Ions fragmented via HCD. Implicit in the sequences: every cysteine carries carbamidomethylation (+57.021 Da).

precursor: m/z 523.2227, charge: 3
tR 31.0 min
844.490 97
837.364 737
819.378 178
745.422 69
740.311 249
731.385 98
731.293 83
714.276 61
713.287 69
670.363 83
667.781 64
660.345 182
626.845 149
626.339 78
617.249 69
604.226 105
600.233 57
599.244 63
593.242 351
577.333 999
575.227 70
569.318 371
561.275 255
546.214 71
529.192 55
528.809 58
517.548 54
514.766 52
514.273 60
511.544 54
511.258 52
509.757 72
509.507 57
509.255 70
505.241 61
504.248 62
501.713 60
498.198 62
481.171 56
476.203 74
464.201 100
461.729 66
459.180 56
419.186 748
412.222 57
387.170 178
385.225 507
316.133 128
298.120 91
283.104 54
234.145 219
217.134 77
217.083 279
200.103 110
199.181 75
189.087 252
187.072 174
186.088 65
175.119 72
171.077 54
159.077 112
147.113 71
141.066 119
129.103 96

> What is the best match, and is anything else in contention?
- SETNGGANPFEDDSK	high, 99%

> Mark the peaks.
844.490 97 [none]
837.364 737 [y7]
819.378 178 [none]
745.422 69 [none]
740.311 249 [y6]
731.385 98 [none]
731.293 83 [b8]
714.276 61 [b8-17]
713.287 69 [b8-18]
670.363 83 [none]
667.781 64 [y13-17^2]
660.345 182 [none]
626.845 149 [none]
626.339 78 [none]
617.249 69 [b7]
604.226 105 [internal-PFEDD]
600.233 57 [none]
599.244 63 [b7-18]
593.242 351 [y5]
577.333 999 [none]
575.227 70 [y5-18]
569.318 371 [none]
561.275 255 [none]
546.214 71 [b6]
529.192 55 [b6-17]
528.809 58 [none]
517.548 54 [precursor-17^3]
514.766 52 [none]
514.273 60 [none]
511.544 54 [none]
511.258 52 [none]
509.757 72 [none]
509.507 57 [none]
509.255 70 [none]
505.241 61 [none]
504.248 62 [none]
501.713 60 [none]
498.198 62 [none]
481.171 56 [none]
476.203 74 [y8^2]
464.201 100 [y4]
461.729 66 [none]
459.180 56 [none]
419.186 748 [y7^2]
412.222 57 [none]
387.170 178 [none]
385.225 507 [none]
316.133 128 [none]
298.120 91 [none]
283.104 54 [none]
234.145 219 [y2]
217.134 77 [none]
217.083 279 [b2]
200.103 110 [none]
199.181 75 [none]
189.087 252 [a2]
187.072 174 [none]
186.088 65 [internal-AN]
175.119 72 [none]
171.077 54 [none]
159.077 112 [none]
147.113 71 [y1]
141.066 119 [none]
129.103 96 [y1-18]